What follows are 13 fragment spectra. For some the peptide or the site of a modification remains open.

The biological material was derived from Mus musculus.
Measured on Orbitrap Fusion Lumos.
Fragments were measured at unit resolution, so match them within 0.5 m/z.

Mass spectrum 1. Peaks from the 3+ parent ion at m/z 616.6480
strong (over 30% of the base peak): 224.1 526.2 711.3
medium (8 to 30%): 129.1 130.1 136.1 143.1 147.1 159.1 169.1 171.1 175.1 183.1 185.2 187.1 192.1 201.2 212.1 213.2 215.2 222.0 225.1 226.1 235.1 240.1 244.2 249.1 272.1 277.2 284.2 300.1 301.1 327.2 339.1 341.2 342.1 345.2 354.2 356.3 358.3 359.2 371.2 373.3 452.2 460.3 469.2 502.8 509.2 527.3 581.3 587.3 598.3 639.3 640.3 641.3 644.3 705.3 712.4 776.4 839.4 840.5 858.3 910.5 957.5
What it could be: none found

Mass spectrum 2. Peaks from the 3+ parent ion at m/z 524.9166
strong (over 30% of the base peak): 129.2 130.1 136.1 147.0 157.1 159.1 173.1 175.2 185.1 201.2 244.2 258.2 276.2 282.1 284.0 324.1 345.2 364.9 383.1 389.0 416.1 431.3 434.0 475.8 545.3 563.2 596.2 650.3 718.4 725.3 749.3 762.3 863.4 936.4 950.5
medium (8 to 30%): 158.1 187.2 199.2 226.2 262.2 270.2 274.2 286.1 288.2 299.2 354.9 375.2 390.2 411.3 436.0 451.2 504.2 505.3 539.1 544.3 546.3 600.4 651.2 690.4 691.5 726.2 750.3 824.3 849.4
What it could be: unidentified

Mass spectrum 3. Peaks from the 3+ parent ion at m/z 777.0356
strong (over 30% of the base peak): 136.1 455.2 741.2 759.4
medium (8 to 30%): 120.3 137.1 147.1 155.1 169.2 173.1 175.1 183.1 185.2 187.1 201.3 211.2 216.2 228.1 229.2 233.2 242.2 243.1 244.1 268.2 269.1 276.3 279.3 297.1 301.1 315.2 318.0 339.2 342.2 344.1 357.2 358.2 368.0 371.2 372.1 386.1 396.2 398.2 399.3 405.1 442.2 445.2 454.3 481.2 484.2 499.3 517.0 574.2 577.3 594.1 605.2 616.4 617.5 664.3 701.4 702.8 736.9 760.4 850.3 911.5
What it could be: no confident match

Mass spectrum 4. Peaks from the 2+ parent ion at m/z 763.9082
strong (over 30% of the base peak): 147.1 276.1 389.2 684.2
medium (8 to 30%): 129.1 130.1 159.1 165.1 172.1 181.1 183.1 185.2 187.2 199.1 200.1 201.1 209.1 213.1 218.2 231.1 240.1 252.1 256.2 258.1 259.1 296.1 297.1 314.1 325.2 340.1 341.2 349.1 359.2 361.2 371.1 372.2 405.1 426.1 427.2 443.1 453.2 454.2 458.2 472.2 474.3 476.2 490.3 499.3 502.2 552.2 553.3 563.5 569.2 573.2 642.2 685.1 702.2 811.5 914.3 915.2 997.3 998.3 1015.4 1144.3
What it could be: not identified

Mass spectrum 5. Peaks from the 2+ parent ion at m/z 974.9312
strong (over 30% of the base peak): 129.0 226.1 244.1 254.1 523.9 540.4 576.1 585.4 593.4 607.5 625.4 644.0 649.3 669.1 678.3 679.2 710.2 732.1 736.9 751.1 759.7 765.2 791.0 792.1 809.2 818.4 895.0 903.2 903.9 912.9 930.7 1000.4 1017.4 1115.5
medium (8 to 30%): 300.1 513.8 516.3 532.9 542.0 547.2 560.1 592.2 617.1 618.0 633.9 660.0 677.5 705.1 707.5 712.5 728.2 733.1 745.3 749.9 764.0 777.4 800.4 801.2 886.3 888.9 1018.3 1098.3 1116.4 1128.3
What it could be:
- SRSTTQC(+57.02)KSPGS(+79.97)PHNPK (0.45)
- SRSTTQC(+57.02)KS(+79.97)PGSPHNPK (0.25)
- S(+79.97)RSTTQC(+57.02)KSPGSPHNPK (0.20)
The doubt is over which residue is modified.
Species: Mus musculus
Fragment annotation under the best match: 244.1: y(2) or b(2) | 679.2: b(12)++ or b(13)-H3PO4++ | 226.1: b(2)-H2O or y(2)-H2O | 1000.4: y(9) | 129.0: y(1)-H2O | 516.3: b(5)-NH3 | 592.2: y(5) | 1128.3: y(10) | 660.0: y(12)-H3PO4++

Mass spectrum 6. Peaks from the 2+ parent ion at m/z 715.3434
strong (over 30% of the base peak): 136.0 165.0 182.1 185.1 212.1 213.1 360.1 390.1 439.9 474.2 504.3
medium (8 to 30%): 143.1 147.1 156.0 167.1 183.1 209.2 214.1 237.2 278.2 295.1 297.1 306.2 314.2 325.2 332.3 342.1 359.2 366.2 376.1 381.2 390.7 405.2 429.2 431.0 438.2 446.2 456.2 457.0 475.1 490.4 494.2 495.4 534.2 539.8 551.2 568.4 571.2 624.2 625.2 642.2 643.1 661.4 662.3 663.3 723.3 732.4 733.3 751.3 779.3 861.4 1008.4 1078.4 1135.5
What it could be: no confident match

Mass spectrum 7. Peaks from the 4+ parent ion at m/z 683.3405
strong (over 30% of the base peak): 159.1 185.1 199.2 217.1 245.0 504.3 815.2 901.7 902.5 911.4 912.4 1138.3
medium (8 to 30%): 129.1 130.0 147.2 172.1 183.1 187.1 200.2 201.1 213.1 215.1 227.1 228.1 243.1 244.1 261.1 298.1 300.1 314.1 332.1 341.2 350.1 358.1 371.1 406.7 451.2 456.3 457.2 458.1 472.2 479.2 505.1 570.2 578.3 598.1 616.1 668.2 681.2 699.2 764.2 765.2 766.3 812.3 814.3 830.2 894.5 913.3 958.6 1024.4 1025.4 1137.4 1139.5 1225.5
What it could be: no reliable match

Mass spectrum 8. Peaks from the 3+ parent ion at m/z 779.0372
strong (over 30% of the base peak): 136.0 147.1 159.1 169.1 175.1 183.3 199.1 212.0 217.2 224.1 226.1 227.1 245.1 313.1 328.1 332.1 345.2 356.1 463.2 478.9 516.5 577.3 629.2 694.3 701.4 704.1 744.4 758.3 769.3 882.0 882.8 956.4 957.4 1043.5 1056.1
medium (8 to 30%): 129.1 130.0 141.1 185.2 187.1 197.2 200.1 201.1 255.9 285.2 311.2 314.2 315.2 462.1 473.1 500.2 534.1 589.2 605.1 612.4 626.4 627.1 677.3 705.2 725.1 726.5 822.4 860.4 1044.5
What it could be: no peptide assigned

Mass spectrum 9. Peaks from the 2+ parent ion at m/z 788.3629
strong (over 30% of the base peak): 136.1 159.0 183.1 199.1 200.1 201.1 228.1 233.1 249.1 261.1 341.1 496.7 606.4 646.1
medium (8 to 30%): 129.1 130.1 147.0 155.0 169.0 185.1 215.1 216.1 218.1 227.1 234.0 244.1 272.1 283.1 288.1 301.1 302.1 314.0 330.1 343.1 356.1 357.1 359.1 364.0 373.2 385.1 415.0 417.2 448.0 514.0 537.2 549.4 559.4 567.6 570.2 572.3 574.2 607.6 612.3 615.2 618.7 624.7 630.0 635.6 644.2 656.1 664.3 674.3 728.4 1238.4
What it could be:
- (+42.01)-QVPKWS(+79.97)LTVT(+79.97)SK (0.45)
- (+42.01)-QVPKWS(+79.97)LTVTS(+79.97)K (0.25)
- (+42.01)-QVPKWS(+79.97)LT(+79.97)VTSK (0.10)
The doubt is over which residue is modified.
Fragment annotation under the best match: 159.0: immonium W | 129.1: y(1)-H2O | 147.0: y(1) | 514.0: y(4) | 728.4: y(6) | 615.2: y(5) | 415.0: y(3) | 664.3: b(5)-NH3 | 448.0: y(7)++

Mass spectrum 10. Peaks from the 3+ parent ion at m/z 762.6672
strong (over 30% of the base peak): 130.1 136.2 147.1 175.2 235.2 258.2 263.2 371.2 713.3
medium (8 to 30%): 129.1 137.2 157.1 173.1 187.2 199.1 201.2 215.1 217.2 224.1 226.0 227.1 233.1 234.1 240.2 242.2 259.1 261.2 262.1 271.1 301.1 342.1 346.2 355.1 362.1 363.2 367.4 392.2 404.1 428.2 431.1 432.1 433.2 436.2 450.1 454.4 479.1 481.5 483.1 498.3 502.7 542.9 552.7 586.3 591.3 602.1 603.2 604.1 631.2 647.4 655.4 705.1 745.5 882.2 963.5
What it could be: no confident match

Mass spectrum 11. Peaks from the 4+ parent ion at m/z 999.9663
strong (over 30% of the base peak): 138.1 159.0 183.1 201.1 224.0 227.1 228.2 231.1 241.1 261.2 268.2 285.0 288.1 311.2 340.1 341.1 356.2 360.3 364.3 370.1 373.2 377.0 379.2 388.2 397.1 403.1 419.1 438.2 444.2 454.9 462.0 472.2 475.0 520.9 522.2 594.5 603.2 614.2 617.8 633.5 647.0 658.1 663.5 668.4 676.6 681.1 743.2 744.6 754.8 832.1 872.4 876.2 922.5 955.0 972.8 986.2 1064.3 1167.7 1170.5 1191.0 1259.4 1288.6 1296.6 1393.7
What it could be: no confident match

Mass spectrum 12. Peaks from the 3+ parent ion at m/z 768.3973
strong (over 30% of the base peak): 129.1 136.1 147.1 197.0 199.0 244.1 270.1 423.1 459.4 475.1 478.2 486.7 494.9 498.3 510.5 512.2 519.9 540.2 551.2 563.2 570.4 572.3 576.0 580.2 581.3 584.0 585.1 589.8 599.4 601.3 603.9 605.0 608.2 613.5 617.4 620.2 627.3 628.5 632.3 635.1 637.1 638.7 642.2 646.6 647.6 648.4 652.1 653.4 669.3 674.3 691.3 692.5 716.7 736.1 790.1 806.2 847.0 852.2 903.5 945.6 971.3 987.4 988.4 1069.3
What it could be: no reliable match

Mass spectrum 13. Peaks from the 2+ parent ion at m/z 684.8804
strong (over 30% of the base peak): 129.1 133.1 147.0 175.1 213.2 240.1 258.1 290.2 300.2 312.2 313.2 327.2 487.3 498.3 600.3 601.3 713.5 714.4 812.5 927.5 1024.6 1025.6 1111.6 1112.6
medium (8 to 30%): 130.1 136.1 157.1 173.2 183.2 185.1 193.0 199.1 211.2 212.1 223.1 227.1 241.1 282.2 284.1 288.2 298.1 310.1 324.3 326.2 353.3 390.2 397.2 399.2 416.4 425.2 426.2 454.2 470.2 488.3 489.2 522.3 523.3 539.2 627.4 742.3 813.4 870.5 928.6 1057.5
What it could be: no peptide assigned